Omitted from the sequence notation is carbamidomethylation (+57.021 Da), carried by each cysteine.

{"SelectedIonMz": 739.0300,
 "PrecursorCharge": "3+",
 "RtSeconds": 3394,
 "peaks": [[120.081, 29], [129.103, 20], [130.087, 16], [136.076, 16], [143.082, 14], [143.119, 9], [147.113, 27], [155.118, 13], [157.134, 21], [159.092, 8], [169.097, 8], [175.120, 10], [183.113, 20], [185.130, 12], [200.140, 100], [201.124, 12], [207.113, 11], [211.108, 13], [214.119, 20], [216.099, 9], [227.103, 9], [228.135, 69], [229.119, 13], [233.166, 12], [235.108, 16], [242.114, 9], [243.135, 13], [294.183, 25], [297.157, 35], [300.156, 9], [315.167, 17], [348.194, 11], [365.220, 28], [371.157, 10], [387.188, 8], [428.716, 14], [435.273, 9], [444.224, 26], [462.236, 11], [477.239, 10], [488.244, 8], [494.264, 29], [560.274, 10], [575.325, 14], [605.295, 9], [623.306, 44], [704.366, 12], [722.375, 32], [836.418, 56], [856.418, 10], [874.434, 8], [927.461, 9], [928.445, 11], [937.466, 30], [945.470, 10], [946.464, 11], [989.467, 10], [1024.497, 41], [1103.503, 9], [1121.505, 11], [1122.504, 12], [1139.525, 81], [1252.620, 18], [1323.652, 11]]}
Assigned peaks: 120.08 -> immonium F, 129.10 -> y1-H2O, 130.09 -> y1-NH3, 147.11 -> y1, 157.13 -> AL-CO internal, 183.11 -> y3++, 185.13 -> AL internal, 200.14 -> a2, 201.12 -> LS internal, 207.11 -> SF-CO internal, 211.11 -> b2-NH3, 214.12 -> NV internal, 216.10 -> TN internal, 228.14 -> b2, 229.12 -> LD internal, 235.11 -> SF internal, 243.14 -> IE internal, 294.18 -> y2, 297.16 -> b3-H2O, 300.16 -> ALD internal, 315.17 -> b3, 348.19 -> y3-NH3, 365.22 -> y3, 387.19 -> SALD internal, 444.22 -> b4-H2O, 462.24 -> b4, 477.24 -> y4-NH3, 494.26 -> y4, 575.33 -> b5, 605.30 -> y5-H2O, 623.31 -> y5, 704.37 -> b6, 722.38 -> y6, 836.42 -> y7, 874.43 -> b8-H2O, 937.47 -> y8, 945.47 -> b9-H2O, 946.46 -> b9-NH3, 1024.50 -> y9, 1121.51 -> y10-H2O, 1122.50 -> y10-NH3, 1139.53 -> y10, 1252.62 -> y11, 1323.65 -> y12
Ranked matches:
1) NLSFIETSALDSTNVEEAFK (prob. 0.90)
Calculated mass: 2214.0692 Da; Bonds covered: 17 of 19; Measured neutral mass: 2214.068 Da; Order taken from the database: N1-L2, T7-S8

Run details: The origin of the sample is Homo sapiens. Fragmentation was done with HCD.